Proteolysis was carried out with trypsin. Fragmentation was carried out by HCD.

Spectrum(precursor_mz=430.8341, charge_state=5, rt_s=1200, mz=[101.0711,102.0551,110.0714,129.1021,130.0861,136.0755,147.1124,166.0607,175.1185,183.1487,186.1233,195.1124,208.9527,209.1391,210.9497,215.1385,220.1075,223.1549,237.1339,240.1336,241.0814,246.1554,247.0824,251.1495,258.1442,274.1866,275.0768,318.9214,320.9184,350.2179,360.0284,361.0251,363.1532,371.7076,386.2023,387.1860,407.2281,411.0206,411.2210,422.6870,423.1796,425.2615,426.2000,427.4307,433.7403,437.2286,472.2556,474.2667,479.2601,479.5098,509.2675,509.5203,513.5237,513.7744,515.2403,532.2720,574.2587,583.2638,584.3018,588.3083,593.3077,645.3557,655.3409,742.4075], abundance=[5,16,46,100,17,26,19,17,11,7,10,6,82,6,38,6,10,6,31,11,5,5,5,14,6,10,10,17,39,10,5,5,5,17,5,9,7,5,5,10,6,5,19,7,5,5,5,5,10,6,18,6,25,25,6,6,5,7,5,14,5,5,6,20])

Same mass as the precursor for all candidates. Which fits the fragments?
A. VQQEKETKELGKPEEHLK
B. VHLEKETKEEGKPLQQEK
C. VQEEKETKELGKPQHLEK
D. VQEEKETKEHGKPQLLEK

VHLEKETKEEGKPLQQEK, listed as B.

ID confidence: 0.99
Fragment assignments: 101.0711 -> immonium Q, 102.0551 -> immonium E, 110.0714 -> immonium H, 129.1021 -> y1-H2O, 130.0861 -> y1-NH3, 147.1124 -> y1, 209.1391 -> a2, 237.1339 -> b2, 240.1336 -> b4++, 258.1442 -> y2-H2O, 350.2179 -> b3, 371.7076 -> y6++, 386.2023 -> y3-H2O, 387.1860 -> y3-NH3, 411.0206 -> y17^5, 411.2210 -> y17^5 13C, 427.4307 -> prec-NH3^5, 472.2556 -> y12+++, 474.2667 -> b8-H2O++, 479.2601 -> b4, 515.2403 -> y4-NH3, 532.2720 -> y4, 584.3018 -> y10-H2O++, 593.3077 -> y10++, 645.3557 -> y5, 742.4075 -> y6